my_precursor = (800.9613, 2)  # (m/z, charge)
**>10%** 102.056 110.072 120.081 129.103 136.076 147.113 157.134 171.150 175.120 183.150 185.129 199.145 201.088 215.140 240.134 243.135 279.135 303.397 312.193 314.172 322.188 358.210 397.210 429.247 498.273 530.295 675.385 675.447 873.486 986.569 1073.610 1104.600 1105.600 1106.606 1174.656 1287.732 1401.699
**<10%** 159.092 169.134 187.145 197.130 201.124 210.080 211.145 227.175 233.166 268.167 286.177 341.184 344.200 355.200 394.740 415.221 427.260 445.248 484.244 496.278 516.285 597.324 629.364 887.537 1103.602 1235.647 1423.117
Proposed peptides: {"IAELTSLPFVTAPNK": "high"}
Modified residues: none | Elemental formula: C74H121N17O22 | Calculated mass: 1599.8872 Da | Matched intensity: 59% | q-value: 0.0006 | Protein's organism: Drosophila melanogaster | Neutral mass: 1599.908 Da | Stretches of unproven order: I1-A2, P8-F9, P13-N14
Peak labels: y1 (147.113); y3 (358.210); y4 (429.247); y5 (530.295); y6 (629.364); y8 (873.486); y9 (986.569); y10 (1073.610); y11 (1174.656); y12 (1287.732); b2 (185.129); b3 (314.172); b4 (427.260); y1-H2O (129.103); y3-NH3 (341.184); b6-H2O (597.324); a2 (157.134); a3 (286.177); internal LP-CO (183.150); internal LT-CO (187.145); internal LT-H2O (197.130); internal AE (201.088); internal SL (201.124); internal LP (211.145); internal LT (215.140); internal EL (243.135); internal PFV (344.200); internal AELT (415.221); internal SLPF (445.248); internal PFVTA (516.285); immonium E (102.056); immonium F (120.081)

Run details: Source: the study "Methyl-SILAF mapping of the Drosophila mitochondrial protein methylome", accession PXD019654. The biological source of the sample is Drosophila melanogaster. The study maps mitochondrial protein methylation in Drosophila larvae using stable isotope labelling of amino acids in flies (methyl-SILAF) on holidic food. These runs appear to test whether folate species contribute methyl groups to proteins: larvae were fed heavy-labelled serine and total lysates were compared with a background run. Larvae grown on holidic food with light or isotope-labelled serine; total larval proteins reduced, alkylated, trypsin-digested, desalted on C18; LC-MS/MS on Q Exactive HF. Peptides were generated by digestion with trypsin. The fragmentation method was HCD.